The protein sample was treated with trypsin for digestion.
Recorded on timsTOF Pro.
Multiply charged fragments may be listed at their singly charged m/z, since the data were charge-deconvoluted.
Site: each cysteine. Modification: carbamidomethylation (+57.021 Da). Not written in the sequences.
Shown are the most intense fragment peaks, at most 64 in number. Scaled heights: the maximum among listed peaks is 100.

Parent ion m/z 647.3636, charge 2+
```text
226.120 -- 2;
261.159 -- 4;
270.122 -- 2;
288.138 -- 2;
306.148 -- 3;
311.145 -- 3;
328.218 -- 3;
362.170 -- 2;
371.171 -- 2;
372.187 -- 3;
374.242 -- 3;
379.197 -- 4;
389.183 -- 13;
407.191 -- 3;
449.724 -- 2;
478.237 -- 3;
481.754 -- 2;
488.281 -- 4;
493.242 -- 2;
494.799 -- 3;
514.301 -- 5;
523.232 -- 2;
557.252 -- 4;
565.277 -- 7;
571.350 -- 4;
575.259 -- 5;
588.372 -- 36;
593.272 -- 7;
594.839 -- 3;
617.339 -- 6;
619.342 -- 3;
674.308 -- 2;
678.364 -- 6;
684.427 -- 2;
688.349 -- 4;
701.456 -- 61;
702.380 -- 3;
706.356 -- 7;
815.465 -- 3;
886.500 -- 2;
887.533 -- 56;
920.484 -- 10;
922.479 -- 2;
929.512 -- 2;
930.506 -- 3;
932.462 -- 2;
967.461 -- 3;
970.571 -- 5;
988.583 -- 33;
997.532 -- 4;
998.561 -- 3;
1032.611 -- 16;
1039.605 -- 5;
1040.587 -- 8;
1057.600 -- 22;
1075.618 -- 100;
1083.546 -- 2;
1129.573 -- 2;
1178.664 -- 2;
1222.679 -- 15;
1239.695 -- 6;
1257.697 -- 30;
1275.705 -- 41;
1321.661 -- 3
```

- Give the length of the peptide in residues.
  10 residues.

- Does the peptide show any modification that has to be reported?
  Affirmative: hydroxyisobutyrylation on K7.

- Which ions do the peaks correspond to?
    261.159 y2+ +NK
  374.242 y3+ +L
  588.372 y4+ +K[+86.0368]
  701.456 y5+ +L
  887.533 y6+ +W
  988.583 y7+ +T
  494.799 y7++
  1075.618 y8+ +S
  1222.679 y9+ +F
  306.148 b3+ +AFS
  407.191 b4+ +T
  593.272 b5+ +W
  706.356 b6+ +L
  920.484 b7+ +K[+86.0368]
  571.350 y4-NH3+
  684.427 y5-NH3+
  970.571 y7-H2O+
  1057.600 y8-H2O+
  288.138 b3-H2O+
  389.183 b4-H2O+
  575.259 b5-H2O+
  688.349 b6-H2O+
  379.197 a4+
  565.277 a5+
  678.364 a6+
  514.301 WLK[+86.0368] internal

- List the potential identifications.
  AFSTWLK[+86.0368]LNK
Assignment confidence: good

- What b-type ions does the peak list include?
  b3, b4, b5, b6 and b7.

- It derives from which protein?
  Moesin (Msn, P26041), residues 54 to 63.